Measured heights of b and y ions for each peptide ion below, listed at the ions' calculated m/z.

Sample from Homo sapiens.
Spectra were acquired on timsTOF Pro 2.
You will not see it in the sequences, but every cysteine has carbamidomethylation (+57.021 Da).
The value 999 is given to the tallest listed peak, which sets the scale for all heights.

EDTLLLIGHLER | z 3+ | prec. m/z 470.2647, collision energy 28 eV
245.077 390 b2
346.124 423 b3
362.709 480 y6++
417.246 525 y3
419.251 999 y7++
475.793 468 y8++
532.335 597 y9++
554.305 336 y4
572.293 369 b5
611.326 351 y5
685.377 462 b6
724.410 270 y6
837.494 306 y7
950.578 69 y8

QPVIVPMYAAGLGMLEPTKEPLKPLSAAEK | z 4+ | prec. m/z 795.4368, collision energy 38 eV
537.340 810 b5
715.398 891 y7
765.433 437 b7
819.459 713 y15++
843.493 686 y8
876.001 999 y16++
941.521 880 y17++
970.032 718 y18++
1026.574 524 y19++
1053.630 707 y10
1090.603 319 y21++
1127.592 529 b11
1321.700 540 y25++

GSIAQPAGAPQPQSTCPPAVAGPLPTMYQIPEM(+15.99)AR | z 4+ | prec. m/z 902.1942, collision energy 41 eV
329.182 872 b4
393.191 478 y3
457.241 999 b5
619.287 736 y5
625.330 754 b7
676.820 780 y11++
682.352 434 b8
732.371 644 y6
733.363 359 y12++
753.389 386 b9
860.429 521 y7
895.452 381 y16++
978.500 412 b11
979.497 390 y18++
1023.493 267 y8
1028.024 754 y19++
1352.634 372 y11

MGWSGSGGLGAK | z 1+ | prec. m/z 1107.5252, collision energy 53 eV
388.255 785 y4
445.277 622 y5
502.298 999 y6
589.330 443 y7
606.234 515 b6
646.352 535 y8
733.384 759 y9
833.361 306 b9
919.463 545 y10
961.420 606 b11

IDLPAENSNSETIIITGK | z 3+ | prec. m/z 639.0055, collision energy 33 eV
305.182 223 y3
342.202 280 b3
418.266 260 y4
481.282 334 y9++
510.292 215 b5
531.350 999 y5
639.335 158 b6
644.434 334 y6
703.362 281 y13++
745.482 164 y7
753.378 250 b7
787.407 399 y15++
840.410 219 b8
843.949 426 y16++
874.524 164 y8
954.453 139 b9
961.556 207 y9
1041.485 239 b10
1075.599 213 y10
1162.631 287 y11
1170.527 145 b11

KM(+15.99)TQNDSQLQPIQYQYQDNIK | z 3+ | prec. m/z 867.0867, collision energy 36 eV
475.206 562 b8++
489.267 424 y4
595.777 999 b10++
617.325 368 y5
619.287 454 b5
705.357 540 y11++
764.875 450 b13++
769.386 692 y12++
780.389 359 y6
889.957 450 y14++
908.447 143 y7
949.404 558 b8
1062.488 324 b9
1071.510 350 y8
1190.547 753 b10
1199.569 705 y9
1409.706 125 y11

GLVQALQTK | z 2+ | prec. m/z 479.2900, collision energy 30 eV
248.160 318 y2
270.181 264 b3
376.219 409 y3
398.240 201 b4
469.277 394 b5
489.303 698 y4
560.340 490 y5
582.361 114 b6
688.399 999 y6
787.467 514 y7

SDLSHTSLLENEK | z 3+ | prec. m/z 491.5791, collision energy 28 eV
390.198 481 y3
467.248 564 y8++
519.241 976 y4
535.777 678 y9++
540.241 555 b5
579.293 857 y10++
632.325 958 y5
635.836 999 y11++
641.289 871 b6
693.349 683 y12++
728.321 522 b7
745.409 380 y6
832.441 504 y7
841.405 646 b8
933.489 683 y8
954.489 335 b9

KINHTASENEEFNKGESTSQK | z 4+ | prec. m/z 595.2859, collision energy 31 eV
297.672 874 b5++
362.203 520 y3
463.251 645 y4
489.746 999 y9++
493.288 734 b4
498.249 588 b9++
550.283 744 y5
562.770 635 b10++
563.280 562 y10++
594.336 853 b5
627.802 786 y11++
665.373 603 b6
679.326 588 y6
692.323 687 y12++
736.347 630 y7
749.344 905 y13++
864.442 473 y8
881.448 421 b8
892.900 614 y16++
978.485 307 y9
995.490 411 b9
1124.533 458 b10
1254.596 780 y11

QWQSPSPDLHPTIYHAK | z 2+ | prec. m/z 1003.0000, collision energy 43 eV
315.145 719 b2
518.272 414 y4
530.236 652 b4
631.356 695 y5
732.404 889 y6
829.457 999 y7
926.400 621 b8
1079.600 366 y9
1176.543 542 b10
1291.679 487 y11

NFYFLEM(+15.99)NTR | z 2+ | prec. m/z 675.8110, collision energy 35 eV
425.182 591 b3
537.245 394 y4
572.250 355 b4
666.288 490 y5
779.372 428 y6
926.440 495 y7
1089.503 999 y8